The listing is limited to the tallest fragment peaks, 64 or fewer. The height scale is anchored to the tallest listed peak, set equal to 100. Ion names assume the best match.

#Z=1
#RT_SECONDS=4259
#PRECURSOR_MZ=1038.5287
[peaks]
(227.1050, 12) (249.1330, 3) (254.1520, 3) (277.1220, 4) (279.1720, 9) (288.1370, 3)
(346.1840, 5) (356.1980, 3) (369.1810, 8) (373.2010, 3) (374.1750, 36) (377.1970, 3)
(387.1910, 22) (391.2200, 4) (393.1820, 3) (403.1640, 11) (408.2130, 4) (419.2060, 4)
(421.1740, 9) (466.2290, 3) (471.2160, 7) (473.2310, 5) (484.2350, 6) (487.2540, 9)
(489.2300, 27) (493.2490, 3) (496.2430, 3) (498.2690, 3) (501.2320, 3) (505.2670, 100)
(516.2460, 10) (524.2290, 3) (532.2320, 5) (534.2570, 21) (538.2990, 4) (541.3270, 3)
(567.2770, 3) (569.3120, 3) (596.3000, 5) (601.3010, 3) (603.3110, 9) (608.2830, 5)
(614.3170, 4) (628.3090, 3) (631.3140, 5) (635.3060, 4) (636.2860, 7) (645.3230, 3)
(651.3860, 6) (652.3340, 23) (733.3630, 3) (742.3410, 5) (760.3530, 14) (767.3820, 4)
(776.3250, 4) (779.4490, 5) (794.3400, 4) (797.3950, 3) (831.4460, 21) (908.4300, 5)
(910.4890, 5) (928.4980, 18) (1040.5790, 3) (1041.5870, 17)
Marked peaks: 505.2670 [y(4)], 374.1750 [internal FPE], 652.3340 [y(5)], 387.1910 [b(4)], 534.2570 [b(5)], 760.3530 [b(7)], 227.1050 [internal PE], 516.2460 [b(5)-H2O], 487.2540 [y(4)-H2O], 603.3110 [a(6)], 279.1720 [y(2)], 369.1810 [b(4)-H2O], 742.3410 [b(7)-H2O], 631.3140 [b(6)], 408.2130 [y(3)], 277.1220 [internal EF]
Candidate sequences:
  GTIDFPEFL (0.99)
Mods: none; Backbone bonds with an ion: 4 of 8; Protein match: Calmodulin-1 (CALM1, P0DP23); Organism: Homo sapiens; Residues the ladder does not order: G1-D4, F8-L9

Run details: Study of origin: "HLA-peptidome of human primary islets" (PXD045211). Sample: Homo sapiens. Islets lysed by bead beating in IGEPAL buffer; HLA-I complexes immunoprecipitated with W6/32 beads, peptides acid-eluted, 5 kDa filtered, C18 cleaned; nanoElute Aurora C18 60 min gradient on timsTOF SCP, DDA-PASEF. Sample conditions: material: pancreatic islets; clinical group: non-diabetic donor; treatment: none (untreated); extract: HLA class I-bound peptides (W6/32 immunoprecipitation). Digestion protocol: none (no protease). Acquisition instrument: timsTOF SCP.